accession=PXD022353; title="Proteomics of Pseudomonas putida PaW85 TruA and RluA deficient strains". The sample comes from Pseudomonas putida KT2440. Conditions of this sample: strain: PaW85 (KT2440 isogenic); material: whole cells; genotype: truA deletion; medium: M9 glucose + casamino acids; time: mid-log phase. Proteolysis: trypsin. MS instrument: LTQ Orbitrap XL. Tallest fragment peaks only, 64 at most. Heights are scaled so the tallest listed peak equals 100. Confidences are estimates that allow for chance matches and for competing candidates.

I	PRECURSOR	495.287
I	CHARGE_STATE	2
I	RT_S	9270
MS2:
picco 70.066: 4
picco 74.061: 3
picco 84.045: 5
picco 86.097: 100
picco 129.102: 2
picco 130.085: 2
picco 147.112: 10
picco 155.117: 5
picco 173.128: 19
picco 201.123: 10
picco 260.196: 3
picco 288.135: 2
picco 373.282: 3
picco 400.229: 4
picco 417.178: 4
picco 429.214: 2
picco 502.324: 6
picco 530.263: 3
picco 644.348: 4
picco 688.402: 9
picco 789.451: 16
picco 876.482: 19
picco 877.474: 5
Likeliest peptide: LSTWELIK
Assignment confidence: likely
Not ruled out: LSTWELLK (long shot)
Fragment annotation (best match):
- 74.06: immonium T
- 84.05: immonium E-18
- 86.10: immonium L/I
- 129.10: y(1)-18
- 130.09: y(1)-17
- 147.11: y(1)
- 173.13: a(2)
- 201.12: b(2)
- 260.20: y(2)
- 288.14: int(TW)
- 373.28: y(3)
- 417.18: int(TWE)
- 429.21: int(WEL)
- 502.32: y(4)
- 530.26: int(TWEL)
- 688.40: y(5)
- 789.45: y(6)
- 876.48: y(7)